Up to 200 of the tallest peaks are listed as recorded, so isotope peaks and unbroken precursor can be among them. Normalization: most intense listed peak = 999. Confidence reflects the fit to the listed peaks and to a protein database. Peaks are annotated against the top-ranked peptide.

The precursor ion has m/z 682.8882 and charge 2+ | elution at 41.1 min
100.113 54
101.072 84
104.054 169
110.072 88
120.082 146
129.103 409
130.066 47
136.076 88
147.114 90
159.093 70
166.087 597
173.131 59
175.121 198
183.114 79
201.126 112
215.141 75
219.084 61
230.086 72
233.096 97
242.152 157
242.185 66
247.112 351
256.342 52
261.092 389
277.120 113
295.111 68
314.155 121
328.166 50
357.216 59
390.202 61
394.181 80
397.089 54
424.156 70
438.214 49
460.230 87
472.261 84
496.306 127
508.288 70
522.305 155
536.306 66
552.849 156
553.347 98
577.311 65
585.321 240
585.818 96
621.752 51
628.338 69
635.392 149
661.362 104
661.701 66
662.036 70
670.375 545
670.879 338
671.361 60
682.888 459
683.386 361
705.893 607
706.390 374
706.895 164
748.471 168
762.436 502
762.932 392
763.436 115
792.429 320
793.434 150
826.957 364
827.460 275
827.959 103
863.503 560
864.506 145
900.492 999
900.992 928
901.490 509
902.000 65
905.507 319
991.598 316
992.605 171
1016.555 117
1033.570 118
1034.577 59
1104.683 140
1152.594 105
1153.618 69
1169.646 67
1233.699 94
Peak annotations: 175.121: y1; 522.305: y4; 635.392: y5; 748.471: y6; 863.503: y7; 991.598: y8; 496.306: y8^2; 1104.683: y9; 552.849: y9^2; 261.092: b2; 233.096: a2; 682.888: parent^2; 357.216: int. IKD; 104.054: immonium M; 136.076: immonium Y; 553.347: y9^2 M+1; 683.386: parent^2 M+1; 864.506: y7 M+1; 992.605: y8 M+1
Peptide call: MEIKDILAYLR [near certain]
Modifications: none
Molecular formula: C62H105N15O17S
Calculated mass: 1363.7534 Da
Mass error: +6.2 ppm
Cleavages seen: 7 of 10
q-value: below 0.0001
Protein: ATP-dependent DNA helicase PcrA (DEACI_2843, A0A8S0W4G3)
Location: 385-395
Measured neutral mass: 1363.762 Da
Order not shown by the fragments: M1-E2, A8-L10

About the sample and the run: The sample was obtained from Acididesulfobacillus acetoxydans. Digest: trypsin. The measurements used Orbitrap Exploris 480 as the mass spectrometer and HCD for fragmentation.